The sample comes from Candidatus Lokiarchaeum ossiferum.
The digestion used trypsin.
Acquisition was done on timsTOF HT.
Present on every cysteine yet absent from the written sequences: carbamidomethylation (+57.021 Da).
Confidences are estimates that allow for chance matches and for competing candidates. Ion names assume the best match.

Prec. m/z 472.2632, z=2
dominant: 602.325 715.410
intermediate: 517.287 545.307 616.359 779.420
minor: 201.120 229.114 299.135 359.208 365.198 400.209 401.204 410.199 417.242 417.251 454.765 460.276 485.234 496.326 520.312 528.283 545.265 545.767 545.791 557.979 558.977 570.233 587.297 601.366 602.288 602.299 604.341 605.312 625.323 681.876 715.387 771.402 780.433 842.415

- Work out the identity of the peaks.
  602.325 y5, 715.410 y6, 545.307 y4, 201.120 a2, 417.242 y3, 229.114 b2, 528.283 y4-17

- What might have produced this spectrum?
  DLLGQELR - very strong

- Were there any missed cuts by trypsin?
  The peptide contains none.